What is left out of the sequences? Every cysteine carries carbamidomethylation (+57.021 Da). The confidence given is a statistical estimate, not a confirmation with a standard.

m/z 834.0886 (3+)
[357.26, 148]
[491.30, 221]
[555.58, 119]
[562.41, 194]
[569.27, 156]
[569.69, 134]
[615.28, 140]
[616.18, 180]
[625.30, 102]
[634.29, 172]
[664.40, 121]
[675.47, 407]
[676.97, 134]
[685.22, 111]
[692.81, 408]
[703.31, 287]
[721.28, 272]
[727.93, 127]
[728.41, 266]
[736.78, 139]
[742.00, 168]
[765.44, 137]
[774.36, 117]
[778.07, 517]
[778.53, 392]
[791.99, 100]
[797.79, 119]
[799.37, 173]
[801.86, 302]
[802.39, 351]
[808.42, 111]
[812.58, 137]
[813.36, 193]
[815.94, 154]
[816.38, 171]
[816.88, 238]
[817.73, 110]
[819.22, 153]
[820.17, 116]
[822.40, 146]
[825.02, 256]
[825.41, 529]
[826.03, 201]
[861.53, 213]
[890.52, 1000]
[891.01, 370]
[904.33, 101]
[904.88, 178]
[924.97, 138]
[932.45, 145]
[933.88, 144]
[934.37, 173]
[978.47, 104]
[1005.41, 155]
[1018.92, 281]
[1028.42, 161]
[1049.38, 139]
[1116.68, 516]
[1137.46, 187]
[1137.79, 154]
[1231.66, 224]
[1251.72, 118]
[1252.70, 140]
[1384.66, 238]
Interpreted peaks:
- y5, 491.30
- y6, 562.41
- b6, 634.29
- y7, 675.47
- b13(2+), 692.81
- b7-H2O, 703.31
- b7, 721.28
- y8, 774.36
- y9, 861.53
- y18(2+), 890.52
- y10, 932.45
- y19(2+), 934.37
- b10, 1028.42
- y12, 1116.68
- y13, 1231.66
- b12-H2O, 1251.72
- b13, 1384.66
Best hit: SSCEGLSPPIKIDPSASVLAGDATK 99%
PTMs: only the fixed ones
Precursor error: -3.5 ppm
Explained intensity: 36%
Bond coverage: 11 of 24
From protein: Uncharacterized protein (AB1Y20_015623, A0AB34K125)
Protein positions: 106-130
Organism: Prymnesium parvum

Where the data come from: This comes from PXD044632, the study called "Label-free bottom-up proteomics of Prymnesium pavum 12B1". The specimen is from Prymnesium parvum. The sample: strain: 12B1; material: lyophilized cell pellet; extract: tryptic peptides (urea/SDS lysate). Digestion enzyme: trypsin. Peptides were fragmented with CID and the spectra were recorded on Orbitrap Fusion. Expect fragment mass errors of up to 0.5 m/z.